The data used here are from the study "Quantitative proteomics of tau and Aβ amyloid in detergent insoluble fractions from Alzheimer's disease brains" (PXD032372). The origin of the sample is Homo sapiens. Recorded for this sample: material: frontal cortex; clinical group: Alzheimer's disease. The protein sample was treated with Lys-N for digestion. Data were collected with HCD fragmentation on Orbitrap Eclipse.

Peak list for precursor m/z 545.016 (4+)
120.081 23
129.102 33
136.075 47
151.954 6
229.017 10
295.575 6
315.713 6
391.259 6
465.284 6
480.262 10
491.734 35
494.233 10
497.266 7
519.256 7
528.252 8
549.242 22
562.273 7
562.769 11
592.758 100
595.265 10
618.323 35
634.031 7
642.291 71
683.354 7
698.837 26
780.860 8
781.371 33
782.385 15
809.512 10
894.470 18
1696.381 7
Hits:
#1 KGEFGVYLVSDGSSRPYRC[+57.0215], strong, 90%
Mods: carbamidomethylation on C19
Molecular formula: C95H145N27O30S
Calculated mass: 2176.0371 Da
Matched intensity: 65%
Backbone bonds with an ion: 8 of 18
Organism: Homo sapiens
Identified fragments:
  120.081 immonium F
  136.075 immonium Y
  491.734 y8++
  519.256 b5
  549.242 y9++
  592.758 y10++
  595.265 y4
  618.323 b6
  642.291 y11++
  698.837 y12++
  894.470 b8